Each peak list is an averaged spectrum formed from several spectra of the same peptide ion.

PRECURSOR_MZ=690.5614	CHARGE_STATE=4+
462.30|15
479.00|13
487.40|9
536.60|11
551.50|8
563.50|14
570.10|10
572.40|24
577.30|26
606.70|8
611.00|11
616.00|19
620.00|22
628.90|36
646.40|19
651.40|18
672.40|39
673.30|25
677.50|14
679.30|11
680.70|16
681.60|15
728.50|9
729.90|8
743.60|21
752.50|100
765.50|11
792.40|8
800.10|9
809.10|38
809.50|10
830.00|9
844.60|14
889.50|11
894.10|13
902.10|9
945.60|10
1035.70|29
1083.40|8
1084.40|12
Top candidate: ASHESTEQSDAIDSAEKPDAIDSAER
Posterior probability: 0.99
Close rivals: nothing close
Modified residues: none
Molecular formula: C110H175N33O50
From protein: Osteopontin (Spp1, P08721)
Order taken from the database: A1-Q8, D13-S14, P18-A20, S23-R26
Interpreted peaks: 462.30 = y4, 487.40 = y9^2+, 551.50 = y10^2+, 572.40 = b11^2+, 577.30 = y5, 616.00 = y11^2+, 628.90 = b12^2+ or b18^3+, 651.40 = y12^2+, 672.40 = y6-H2O, 677.50 = b13-H2O^2+, 729.90 = b14^2+, 752.50 = y14^2+, 765.50 = b15^2+, 809.10 = y15^2+, 830.00 = b16^2+, 844.60 = y16^2+, 894.10 = b17^2+, 902.10 = y17^2+, 945.60 = y18^2+, 1035.70 = b20^2+

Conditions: Sample species: Rattus norvegicus. Spectra were acquired by CID fragmentation. Fragments were measured at unit resolution, so match them within 0.5 m/z.